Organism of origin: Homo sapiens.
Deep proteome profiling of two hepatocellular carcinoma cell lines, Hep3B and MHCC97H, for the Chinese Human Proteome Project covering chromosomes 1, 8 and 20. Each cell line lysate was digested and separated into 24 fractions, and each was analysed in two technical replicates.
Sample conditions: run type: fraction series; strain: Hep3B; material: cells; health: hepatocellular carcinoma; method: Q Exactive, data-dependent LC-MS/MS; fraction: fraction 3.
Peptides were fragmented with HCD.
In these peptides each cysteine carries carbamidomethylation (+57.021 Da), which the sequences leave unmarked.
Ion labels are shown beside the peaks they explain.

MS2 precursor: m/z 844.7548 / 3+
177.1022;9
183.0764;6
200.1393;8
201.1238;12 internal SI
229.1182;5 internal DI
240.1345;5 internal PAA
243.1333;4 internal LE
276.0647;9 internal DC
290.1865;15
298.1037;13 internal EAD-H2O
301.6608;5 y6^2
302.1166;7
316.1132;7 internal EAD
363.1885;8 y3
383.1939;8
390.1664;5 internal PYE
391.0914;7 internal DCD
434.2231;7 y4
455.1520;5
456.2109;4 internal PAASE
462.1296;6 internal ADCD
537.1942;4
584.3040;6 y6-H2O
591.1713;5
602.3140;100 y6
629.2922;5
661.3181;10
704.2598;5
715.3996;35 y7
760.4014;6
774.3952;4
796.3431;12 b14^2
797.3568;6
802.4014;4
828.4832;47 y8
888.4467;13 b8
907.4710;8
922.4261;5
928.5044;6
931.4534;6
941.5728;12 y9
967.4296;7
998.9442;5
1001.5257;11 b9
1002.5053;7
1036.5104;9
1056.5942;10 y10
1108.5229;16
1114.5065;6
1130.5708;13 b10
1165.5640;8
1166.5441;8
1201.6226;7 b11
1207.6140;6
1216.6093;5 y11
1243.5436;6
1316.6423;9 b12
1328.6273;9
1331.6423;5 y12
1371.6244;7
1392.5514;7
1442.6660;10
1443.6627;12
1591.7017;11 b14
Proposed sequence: [+42.0106]-AKPYEGSILEADCDILIPAASEK [firm, 99%]
Theoretical neutral mass: 2531.2465 Da; Mass error: -1.6 ppm; Share of listed intensity explained: 61%; Source protein: Glutamate dehydrogenase 1, mitochondrial (GLUD1, P00367); Species: Homo sapiens; Measured neutral mass: 2531.243 Da